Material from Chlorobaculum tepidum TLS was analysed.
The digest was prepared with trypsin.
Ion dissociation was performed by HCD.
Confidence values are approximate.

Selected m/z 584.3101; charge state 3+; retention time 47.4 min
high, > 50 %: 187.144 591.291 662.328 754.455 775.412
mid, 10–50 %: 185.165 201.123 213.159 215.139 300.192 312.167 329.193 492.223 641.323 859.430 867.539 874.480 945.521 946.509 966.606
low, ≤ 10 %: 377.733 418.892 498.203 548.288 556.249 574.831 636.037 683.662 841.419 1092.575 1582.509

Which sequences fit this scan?
TIAGSAASFAVLAVM[Dioxidation]PGR
Probability: 90%

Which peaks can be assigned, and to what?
[(329.19, "y3"), (492.22, "y4"), (591.29, "y5"), (662.33, "y6"), (775.41, "y7"), (874.48, "y8"), (945.52, "y9"), (1092.58, "y10"), (215.14, "b2"), (312.17, "y3-NH3"), (641.32, "b8-H2O"), (859.43, "b10-H2O"), (187.14, "a2"), (185.17, "internal VL-CO"), (213.16, "internal VL")]